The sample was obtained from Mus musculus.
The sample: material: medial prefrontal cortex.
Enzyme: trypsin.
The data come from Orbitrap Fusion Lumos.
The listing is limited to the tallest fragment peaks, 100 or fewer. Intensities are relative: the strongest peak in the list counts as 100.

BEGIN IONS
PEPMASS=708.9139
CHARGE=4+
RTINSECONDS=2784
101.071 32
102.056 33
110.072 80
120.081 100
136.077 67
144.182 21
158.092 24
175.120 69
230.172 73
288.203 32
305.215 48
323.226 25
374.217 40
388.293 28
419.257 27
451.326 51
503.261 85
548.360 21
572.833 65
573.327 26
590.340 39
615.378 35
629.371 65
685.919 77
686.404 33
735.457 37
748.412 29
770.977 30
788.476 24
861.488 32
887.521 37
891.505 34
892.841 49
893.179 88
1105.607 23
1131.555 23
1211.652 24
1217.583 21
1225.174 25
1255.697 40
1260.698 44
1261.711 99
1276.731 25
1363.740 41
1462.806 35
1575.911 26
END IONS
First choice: [TMTpro]-YK[TMTpro]DEILVALEK[TMTpro]DEQAR (0.99)
Chemical formula: C108[13C]21H213N25[15N]6O38 | Mass error: +1.8 ppm | Intensity explained: 35% | Cleavages seen: 8 of 15 | From protein: Plexin-A1 (Plxna1, P70206) | Taxon: Mus musculus | Neutral mass: 2831.626 Da
Interpreted peaks: 101.071 Imm-Q, 102.056 Imm-E, 136.077 Imm-Y, 158.092 y1-NH3, 175.120 y1, 305.215 whole tag, 374.217 y3, 503.261 y4, 572.833 b4^2, 629.371 b5^2, 685.919 b6^2, 735.457 b7^2, 770.977 b8^2, 1575.911 y11